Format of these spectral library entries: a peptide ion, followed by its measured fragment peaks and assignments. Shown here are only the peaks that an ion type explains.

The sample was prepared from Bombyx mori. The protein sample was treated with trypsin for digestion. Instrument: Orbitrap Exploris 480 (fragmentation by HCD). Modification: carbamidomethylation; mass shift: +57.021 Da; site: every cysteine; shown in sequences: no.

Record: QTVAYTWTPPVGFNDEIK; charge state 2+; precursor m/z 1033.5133
159.093 = 0.07 [immonium W]; 173.130 = 0.05 [internal TV-CO]; 199.109 = 0.04 [internal TP]; 201.124 = 0.06 [internal TV]; 212.104 = 0.14 [b2-H2O]; 230.114 = 0.11 [b2]
235.109 = 0.05 [internal AY]; 311.172 = 0.10 [b3-H2O]; 312.154 = 0.08 [b3-NH3]; 329.185 = 0.06 [b3]; 382.207 = 0.07 [b4-H2O]; 383.193 = 0.10 [b4-NH3]
400.214 = 0.07 [b4]; 618.316 = 0.05 [y5]; 822.404 = 0.12 [y7]; 934.439 = 0.06 [b8-NH3]; 969.477 = 0.10 [y17++]; 1018.530 = 0.12 [y9]
1024.507 = 0.06 [parent-H2O++]; 1097.551 = 0.08 [y10-H2O]; 1115.577 = 1.00 [y10]; 1216.623 = 0.24 [y11]; 1402.702 = 0.13 [y12]; 1503.751 = 0.13 [y13]
1666.815 = 0.08 [y14]
Conf.: confident, 99%

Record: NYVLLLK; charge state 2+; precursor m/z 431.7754
129.103 = 0.36 [y1-H2O]; 130.087 = 0.26 [y1-NH3]; 136.076 = 0.79 [immonium Y]; 147.113 = 0.74 [y1]; 250.119 = 1.00 [a2]; 260.198 = 0.74 [y2]
261.088 = 0.13 [b2-NH3]; 278.114 = 0.16 [b2]; 373.281 = 0.50 [y3]; 377.182 = 0.14 [b3]; 486.367 = 0.89 [y4]; 585.336 = 0.29 [b5-H2O]
585.436 = 0.60 [y5]; 748.505 = 0.11 [y6]
Conf.: confident, 99%